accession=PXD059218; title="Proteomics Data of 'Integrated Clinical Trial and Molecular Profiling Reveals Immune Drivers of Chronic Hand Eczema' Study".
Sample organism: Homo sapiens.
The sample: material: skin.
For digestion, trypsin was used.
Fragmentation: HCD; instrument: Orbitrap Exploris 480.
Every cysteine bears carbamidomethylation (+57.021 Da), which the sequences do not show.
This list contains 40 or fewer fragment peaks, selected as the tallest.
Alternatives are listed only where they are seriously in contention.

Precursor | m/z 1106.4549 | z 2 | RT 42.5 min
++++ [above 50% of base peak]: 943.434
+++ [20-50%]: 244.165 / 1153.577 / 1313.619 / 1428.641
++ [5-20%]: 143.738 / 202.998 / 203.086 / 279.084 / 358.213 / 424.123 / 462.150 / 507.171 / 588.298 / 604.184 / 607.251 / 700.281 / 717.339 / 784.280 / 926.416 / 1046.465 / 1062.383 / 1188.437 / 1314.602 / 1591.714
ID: MM(+15.99)NNNYDCPLPEEETNPK
Reliability: 60%
Alternatives: M(+15.99)MNNNYDCPLPEEETNPK (40%)
Measured neutral mass: 2210.895 Da
What each peak is, taking the likeliest candidate: 244.165 is y2 | 279.084 is b2 | 358.213 is y3 | 507.171 is b4 | 588.298 is y5 | 604.184 is b5-17 | 700.281 is int. PEEETN | 717.339 is y6 | 784.280 is b6 | 926.416 is y8-17 | 943.434 is y8 | 1153.577 is y10 | 1313.619 is y11 | 1428.641 is y12 | 1591.714 is y13